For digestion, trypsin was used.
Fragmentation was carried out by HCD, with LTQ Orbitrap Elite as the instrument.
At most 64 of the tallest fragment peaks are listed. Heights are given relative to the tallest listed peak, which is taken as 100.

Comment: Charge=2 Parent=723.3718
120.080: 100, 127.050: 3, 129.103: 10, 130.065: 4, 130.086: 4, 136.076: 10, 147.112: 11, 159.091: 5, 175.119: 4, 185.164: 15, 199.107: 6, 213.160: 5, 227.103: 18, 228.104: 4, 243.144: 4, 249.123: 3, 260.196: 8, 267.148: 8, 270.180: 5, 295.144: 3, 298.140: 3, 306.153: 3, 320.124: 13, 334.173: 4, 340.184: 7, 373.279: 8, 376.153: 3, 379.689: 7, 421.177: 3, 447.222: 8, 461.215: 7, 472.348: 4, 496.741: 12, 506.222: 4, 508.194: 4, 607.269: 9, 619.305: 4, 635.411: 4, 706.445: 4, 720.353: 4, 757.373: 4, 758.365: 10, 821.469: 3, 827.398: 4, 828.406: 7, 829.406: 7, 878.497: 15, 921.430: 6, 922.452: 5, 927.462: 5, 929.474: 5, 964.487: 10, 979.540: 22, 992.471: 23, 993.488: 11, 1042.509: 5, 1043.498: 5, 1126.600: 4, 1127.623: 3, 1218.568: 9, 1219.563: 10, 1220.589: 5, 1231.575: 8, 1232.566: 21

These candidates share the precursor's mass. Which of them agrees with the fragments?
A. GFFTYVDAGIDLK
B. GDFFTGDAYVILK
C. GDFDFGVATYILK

GDFFTGDAYVILK, listed as B. Matching the b and y ions to the spectrum gives 2 for A, 11 for B and 5 for C.

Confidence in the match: 99%
Fragment assignments: 147.112 is y1 +K, 260.196 is y2 +L, 373.279 is y3 +I, 472.348 is y4 +V, 635.411 is y5 +Y, 706.445 is y6 +A, 821.469 is y7 +D, 878.497 is y8 +G, 979.540 is y9 +T, 1126.600 is y10 +F, 320.124 is b3 +GDF, 129.103 is y1-H2O, 130.086 is y1-NH3, 334.173 is internal AYV, 120.080 is imm. F, 136.076 is imm. Y